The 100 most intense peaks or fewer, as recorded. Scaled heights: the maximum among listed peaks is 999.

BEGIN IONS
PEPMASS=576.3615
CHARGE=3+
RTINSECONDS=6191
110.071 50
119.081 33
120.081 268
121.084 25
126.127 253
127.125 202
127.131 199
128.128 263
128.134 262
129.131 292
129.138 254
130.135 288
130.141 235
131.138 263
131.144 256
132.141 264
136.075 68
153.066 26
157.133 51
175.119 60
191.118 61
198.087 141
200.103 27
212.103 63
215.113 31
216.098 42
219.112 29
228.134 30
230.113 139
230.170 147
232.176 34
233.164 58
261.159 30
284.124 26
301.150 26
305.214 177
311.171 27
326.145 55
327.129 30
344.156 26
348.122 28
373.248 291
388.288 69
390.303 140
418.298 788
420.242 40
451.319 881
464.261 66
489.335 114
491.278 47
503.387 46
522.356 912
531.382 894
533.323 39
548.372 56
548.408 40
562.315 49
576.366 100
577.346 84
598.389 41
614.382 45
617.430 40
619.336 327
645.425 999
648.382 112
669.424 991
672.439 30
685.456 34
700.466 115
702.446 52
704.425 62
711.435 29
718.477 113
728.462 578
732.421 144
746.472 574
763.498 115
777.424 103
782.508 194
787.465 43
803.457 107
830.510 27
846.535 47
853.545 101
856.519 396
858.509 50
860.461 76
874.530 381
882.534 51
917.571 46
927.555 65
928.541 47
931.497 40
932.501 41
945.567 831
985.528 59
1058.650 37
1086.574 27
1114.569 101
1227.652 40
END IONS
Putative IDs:
1. (tmtpro)-LINTQAIFAK(tmtpro) 99%
Modifications: a TMTpro tag on the N-terminus and a TMTpro tag on K10
Molecular formula: C68[13C]14H137N15[15N]4O20
Monoisotopic mass: 1726.0638 Da
Precursor mass error: -0.7 ppm
Intensity explained: 79%
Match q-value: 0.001
Protein: Deoxyhypusine synthase (Dhps, Q3TXU5)
Protein positions: 265-274
Taxon: Mus musculus
Neutral mass: 1726.063 Da
Assigned peaks: y1 451.32 | y2 522.36 | y3 669.42 | y4 782.51 | y5 853.55 | b1 418.30 | b2 531.38 | b3 645.43 | b4 746.47 | b5 874.53 | b6 945.57 | b7 1058.65 | b4-H2O 728.46 | b5-H2O 856.52 | b6-H2O 927.56 | b6-NH3 928.54 | a1 390.30 | a2 503.39 | a3 617.43 | a4 718.48 | a5 846.54 | a6 917.57 | int. FA-CO 191.12 | int. NT-H2O 198.09 | int. QA 200.10 | int. TQ-H2O 212.10 | int. NT 216.10 | int. FA 219.11 | int. IN 228.13 | int. TQ 230.11 | int. IF-CO 233.16 | int. IF 261.16 | int. TQA 301.15 | int. NTQ-H2O 326.15 | int. NTQ 344.16 | F immonium 120.08 | intact tag 305.21 | tag reporter 126.13 | tag reporter 127.13 | tag reporter 127.13 | tag reporter 128.13 | tag reporter 128.13 | tag reporter 129.13 | tag reporter 129.14 | tag reporter 130.14 | tag reporter 130.14 | tag reporter 131.14 | tag reporter 131.14 | tag reporter 132.14 | F immonium isotope 121.08
Another precursor seems to contribute: (tmtpro)-DAAGIAM(ox)EAIAFAR (3+, m/z 576.31): y1 175.12 | y4 464.26 | b2 491.28 | b3 562.32 | y5 577.35 | b4 619.34 | y6 648.38 | b5 732.42 | y7 777.42 | b6 803.46

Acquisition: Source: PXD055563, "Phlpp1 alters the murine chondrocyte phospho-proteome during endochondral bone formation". The sample derives from Mus musculus. Sample conditions: material: chondrocytes; extract: total protein (unenriched); fraction: 01. Protease used: trypsin. MS/MS acquired on Orbitrap Fusion Lumos.